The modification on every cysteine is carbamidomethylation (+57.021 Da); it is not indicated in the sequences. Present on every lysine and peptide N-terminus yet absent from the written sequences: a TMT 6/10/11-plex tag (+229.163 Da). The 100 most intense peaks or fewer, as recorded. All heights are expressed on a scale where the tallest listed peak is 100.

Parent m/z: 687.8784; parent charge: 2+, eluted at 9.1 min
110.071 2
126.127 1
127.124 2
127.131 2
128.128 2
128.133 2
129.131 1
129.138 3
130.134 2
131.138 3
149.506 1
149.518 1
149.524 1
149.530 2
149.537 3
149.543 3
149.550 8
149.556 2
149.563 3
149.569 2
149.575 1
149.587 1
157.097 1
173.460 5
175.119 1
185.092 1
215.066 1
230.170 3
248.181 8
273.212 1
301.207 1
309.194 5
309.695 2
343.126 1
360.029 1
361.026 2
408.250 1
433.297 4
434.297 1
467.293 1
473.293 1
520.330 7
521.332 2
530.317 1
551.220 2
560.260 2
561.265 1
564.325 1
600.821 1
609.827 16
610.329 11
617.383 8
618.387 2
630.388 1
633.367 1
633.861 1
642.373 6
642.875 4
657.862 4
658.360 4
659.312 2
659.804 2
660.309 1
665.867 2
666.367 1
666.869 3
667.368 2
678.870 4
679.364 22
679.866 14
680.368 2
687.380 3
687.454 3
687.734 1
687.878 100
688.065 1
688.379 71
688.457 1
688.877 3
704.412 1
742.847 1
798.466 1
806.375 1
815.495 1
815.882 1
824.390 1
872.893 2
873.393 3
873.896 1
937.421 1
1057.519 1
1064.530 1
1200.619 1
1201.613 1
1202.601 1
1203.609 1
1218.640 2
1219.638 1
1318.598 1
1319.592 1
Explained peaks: 126.127 -> tag reporter; 127.124 -> tag reporter; 127.131 -> tag reporter; 128.128 -> tag reporter; 128.133 -> tag reporter; 129.131 -> tag reporter; 129.138 -> tag reporter; 130.134 -> tag reporter; 131.138 -> tag reporter; 175.119 -> y1; 230.170 -> intact tag; 273.212 -> a1; 301.207 -> b1; 408.250 -> b6²⁺; 473.293 -> b3; 560.260 -> y5; 561.265 -> y5 M+1; 600.821 -> b10²⁺; 678.870 -> parent-H2O²⁺; 679.364 -> parent-NH3²⁺; 679.866 -> parent-NH3²⁺ M+1; 680.368 -> parent-NH3²⁺ M+2; 687.878 -> parent²⁺; 688.379 -> parent²⁺ M+1; 688.877 -> parent²⁺ M+2; 798.466 -> b6-NH3; 815.495 -> b6; 1057.519 -> y10-NH3
Putative IDs:
1) ATAVSRPCAGR (95%)
PTMs: only the fixed ones
Monoisotopic mass: 1373.7401 Da
Error: +1.6 ppm
Bond coverage: 4 of 10
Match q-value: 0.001
Protein match: Nucleoporin NDC1 (NDC1, Q9BTX1)
Precursor neutral mass: 1373.742 Da
Residues the ladder does not order: T2-A3, V4-R6, P7-G10

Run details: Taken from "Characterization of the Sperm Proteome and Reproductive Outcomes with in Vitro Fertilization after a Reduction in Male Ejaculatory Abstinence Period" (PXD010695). Taxonomy: Homo sapiens. Recorded for this sample: material: sperm from semen; clinical group: normal. The proteins had been digested by trypsin. Note that the data were acquired on Orbitrap Fusion with HCD fragmentation.